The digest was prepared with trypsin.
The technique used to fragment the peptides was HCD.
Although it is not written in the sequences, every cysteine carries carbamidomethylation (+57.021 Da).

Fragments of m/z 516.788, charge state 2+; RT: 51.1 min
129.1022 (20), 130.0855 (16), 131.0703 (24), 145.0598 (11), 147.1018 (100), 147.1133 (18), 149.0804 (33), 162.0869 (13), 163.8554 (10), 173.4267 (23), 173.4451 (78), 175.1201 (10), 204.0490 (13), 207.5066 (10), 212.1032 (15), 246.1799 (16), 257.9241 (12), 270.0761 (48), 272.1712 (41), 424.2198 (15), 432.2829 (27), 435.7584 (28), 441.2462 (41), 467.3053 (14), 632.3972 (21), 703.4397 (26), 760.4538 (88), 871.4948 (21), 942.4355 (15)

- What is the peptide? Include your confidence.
  - SGQGASLSVVK (99%)

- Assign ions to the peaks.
  760.4538 = y8 | 435.7584 = y9-H2O^2+ | 432.2829 = y4 | 703.4397 = y7 | 632.3972 = y6 | 871.4948 = y9-NH3 | 129.1022 = y1-H2O | 147.1133 = y1 | 246.1799 = y2 | 130.0855 = y1-NH3 | 145.0598 = b2

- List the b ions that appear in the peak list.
  b2.

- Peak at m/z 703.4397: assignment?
  Ion y7 is the peak at m/z 703.4397: the last 7 residues (ASLSVVK), charge 1+.

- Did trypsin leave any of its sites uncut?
  Zero missed sites.

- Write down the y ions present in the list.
  y1, y2, y4, y6, y7 and y8.